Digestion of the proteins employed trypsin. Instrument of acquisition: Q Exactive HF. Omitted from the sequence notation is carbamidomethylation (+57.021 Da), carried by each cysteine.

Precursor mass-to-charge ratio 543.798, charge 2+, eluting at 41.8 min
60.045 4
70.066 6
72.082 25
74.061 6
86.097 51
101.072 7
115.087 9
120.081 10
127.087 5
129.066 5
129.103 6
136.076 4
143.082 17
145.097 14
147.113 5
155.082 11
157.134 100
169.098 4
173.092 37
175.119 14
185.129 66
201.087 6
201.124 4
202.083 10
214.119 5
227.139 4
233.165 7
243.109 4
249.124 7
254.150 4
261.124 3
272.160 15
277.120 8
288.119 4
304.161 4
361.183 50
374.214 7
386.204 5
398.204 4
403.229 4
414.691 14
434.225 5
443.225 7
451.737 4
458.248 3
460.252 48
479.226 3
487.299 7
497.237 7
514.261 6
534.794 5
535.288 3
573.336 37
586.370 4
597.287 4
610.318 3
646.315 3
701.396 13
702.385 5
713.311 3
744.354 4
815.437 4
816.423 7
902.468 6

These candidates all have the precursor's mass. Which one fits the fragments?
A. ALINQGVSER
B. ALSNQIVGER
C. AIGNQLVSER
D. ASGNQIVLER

Best fit: B

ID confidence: 99%
Fragment ions:
  175.12 y1
  304.16 y2
  361.18 y3
  460.25 y4
  573.34 y5
  701.40 y6
  815.44 y7
  902.47 y8
  451.74 y8++
  185.13 b2
  272.16 b3
  386.20 b4
  514.26 b5
  443.23 y4-NH3
  254.15 b3-H2O
  497.24 b5-NH3
  610.32 b6-NH3
  157.13 a2
  534.79 precursor-H2O++
  535.29 precursor-NH3++
  201.12 internal LS
  202.08 internal SN
  243.11 internal NQ
  60.05 Imm-S
  72.08 Imm-V
  86.10 Imm-L/I
  101.07 Imm-Q
Probably co-isolated: AAAEFYDATK (2+), giving b2 143.08, y1 147.11, b3 214.12, y4 434.23, y5 597.29, y6 744.35